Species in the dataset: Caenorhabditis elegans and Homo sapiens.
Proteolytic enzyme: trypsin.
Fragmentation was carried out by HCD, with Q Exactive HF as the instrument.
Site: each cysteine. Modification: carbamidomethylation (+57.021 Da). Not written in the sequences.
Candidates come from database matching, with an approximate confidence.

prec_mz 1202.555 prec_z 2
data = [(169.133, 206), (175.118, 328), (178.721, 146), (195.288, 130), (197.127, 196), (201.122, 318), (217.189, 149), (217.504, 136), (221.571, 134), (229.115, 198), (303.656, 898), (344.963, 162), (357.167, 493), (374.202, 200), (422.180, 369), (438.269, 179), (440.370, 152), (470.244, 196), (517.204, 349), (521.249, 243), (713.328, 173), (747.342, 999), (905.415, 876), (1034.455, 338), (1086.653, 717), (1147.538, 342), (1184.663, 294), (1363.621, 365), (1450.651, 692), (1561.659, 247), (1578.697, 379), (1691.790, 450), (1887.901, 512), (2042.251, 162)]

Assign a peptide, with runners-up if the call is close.
DLQCPVLQSSELEGTPEVSCR 0.99

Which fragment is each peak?
int PV-CO 169.133; y1+ 175.118; int PV 197.127; a2+ 201.122; b2+ 229.115; y3+ 422.180; int PVLQ 438.269; int CPVL 470.244; b4+ 517.204; y4+ 521.249; b6+ 713.328; y6+ 747.342; y8+ 905.415; y9+ 1034.455; y10+ 1147.538; y12+ 1363.621; y13+ 1450.651; y14-NH3+ 1561.659; y14+ 1578.697; y15+ 1691.790; y17+ 1887.901

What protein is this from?
Ribonuclease P protein subunit p40 (RPP40, O75818, Homo sapiens), residues 216 to 236.

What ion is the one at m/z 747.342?
The peak at m/z 747.342 belongs to y6+, i.e. the last 6 residues (PEVSCR), charge 1+.

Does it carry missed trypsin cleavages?
It has none.